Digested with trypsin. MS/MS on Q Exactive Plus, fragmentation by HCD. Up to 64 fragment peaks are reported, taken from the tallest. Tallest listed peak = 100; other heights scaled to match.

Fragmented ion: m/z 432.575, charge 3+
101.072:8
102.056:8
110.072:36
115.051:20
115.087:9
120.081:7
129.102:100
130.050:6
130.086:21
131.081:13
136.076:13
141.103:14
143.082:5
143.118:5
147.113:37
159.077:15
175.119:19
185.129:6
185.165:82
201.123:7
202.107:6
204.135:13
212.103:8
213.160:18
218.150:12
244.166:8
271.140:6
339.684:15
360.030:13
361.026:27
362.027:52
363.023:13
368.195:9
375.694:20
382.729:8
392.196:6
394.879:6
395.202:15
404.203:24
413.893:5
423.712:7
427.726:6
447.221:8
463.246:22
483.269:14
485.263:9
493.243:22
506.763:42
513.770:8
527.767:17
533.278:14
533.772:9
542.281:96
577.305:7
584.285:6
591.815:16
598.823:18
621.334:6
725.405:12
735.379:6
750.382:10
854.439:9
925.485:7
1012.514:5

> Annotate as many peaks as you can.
[(147.113, "y1"), (218.150, "y2"), (483.269, "y4"), (725.405, "y5"), (427.726, "y6++"), (925.485, "y7"), (463.246, "y7++"), (1012.514, "y8"), (506.763, "y8++"), (542.281, "y9++"), (598.823, "y10++"), (213.160, "b2"), (129.102, "y1-H2O"), (130.086, "y1-NH3"), (201.123, "y2-NH3"), (533.278, "y9-H2O++"), (533.772, "y9-NH3++"), (185.165, "a2"), (131.081, "int. AS-CO"), (159.077, "int. AS"), (185.129, "int. IA"), (101.072, "Q immonium"), (102.056, "E immonium"), (110.072, "H immonium")]

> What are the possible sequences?
VIASAEK[+114.0429]HQAK
Chance of being right: 0.99

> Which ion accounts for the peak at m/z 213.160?
Assignment for m/z 213.160: b2, i.e. the first 2 residues (VI), charge 1+.

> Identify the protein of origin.
Hydroxyacylglutathione hydrolase cytoplasmic (GLX2-2, O24496), residues 36 to 46 (other genes whose proteins hold it: 2).